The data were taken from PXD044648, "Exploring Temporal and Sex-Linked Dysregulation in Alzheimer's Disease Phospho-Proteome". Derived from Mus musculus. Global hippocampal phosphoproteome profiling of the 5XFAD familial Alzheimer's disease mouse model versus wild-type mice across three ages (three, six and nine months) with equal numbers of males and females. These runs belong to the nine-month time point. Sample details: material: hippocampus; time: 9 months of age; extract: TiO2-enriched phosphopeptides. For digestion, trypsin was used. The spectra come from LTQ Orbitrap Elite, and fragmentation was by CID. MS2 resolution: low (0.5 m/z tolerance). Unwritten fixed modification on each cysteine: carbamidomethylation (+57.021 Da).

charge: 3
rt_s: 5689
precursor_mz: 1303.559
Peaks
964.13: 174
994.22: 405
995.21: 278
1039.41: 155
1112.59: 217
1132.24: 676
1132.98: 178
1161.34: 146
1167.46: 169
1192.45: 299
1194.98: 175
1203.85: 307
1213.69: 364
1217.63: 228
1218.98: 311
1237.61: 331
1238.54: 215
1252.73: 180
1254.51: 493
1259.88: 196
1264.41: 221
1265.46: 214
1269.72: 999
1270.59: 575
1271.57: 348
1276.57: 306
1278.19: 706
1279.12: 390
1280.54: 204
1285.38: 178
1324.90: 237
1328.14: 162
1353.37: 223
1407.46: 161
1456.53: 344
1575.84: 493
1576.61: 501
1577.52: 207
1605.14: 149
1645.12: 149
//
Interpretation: NMQPTES[+79.9663]ADSLVEYGEGDQSIFNEDGSFIGAYTGAK with an M+1 precursor - 30%; else NMQPT[+79.9663]ESADSLVEYGEGDQSIFNEDGSFIGAYTGAK with an M+1 precursor - 15%; else NMQPTESADS[+79.9663]LVEYGEGDQSIFNEDGSFIGAYTGAK with an M+1 precursor - 10%
These differ only in where the modification sits.
Interpreted peaks (best match): y20(2+) (1039.41); y22(2+) (1132.24); y23(2+) (1213.69); b11 (1254.51); y24(2+) (1278.19); b12 (1353.37)